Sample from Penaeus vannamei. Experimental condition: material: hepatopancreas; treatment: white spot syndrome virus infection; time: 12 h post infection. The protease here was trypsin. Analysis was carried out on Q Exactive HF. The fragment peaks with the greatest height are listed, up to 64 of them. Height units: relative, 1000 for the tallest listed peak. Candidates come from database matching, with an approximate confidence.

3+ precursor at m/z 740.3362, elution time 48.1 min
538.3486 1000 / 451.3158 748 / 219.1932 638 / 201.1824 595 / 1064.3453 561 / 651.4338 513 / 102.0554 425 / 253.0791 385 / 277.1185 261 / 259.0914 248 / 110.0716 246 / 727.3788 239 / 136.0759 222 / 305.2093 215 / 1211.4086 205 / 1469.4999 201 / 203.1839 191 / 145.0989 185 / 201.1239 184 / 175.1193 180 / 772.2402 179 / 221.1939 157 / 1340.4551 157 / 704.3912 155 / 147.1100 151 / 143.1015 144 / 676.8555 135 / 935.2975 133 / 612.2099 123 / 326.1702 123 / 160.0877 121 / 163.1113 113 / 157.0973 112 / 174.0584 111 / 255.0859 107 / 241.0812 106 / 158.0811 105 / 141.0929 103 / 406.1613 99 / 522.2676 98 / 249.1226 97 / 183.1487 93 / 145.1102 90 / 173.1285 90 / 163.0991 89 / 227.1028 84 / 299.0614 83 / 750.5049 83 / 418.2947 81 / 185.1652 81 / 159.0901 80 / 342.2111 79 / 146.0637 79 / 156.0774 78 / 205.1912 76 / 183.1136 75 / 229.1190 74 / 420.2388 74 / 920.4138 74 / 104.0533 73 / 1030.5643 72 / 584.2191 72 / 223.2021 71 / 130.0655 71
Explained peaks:
- immonium E, 102.0554
- immonium M, 104.0533
- immonium H, 110.0716
- immonium Y, 136.0759
- a1+, 146.0637
- b1+, 174.0584
- int EFE, 406.1613
- y1+, 451.3158
- y2+, 538.3486
- b5+, 612.2099
- y3+, 651.4338
- y4+, 750.5049
- b6+, 772.2402
- b7+, 935.2975
- b8+, 1064.3453
- b9+, 1211.4086
- b10+, 1340.4551
- b11+, 1469.4999
ID: (+42.01)-MEDGHC(+57.02)YEFEEVLSK(+304.21) [99%]
Mods: acetylation on the N-terminus, carbamidomethylation on C6 and an iTRAQ 8-plex tag on K15 | Molecular formula: C89[13C]7H143N22[15N]O33S2 | Mass error: +0.1 ppm | Matched intensity: 43% | Bonds covered: 11 of 14 | Precursor neutral mass: 2217.987 Da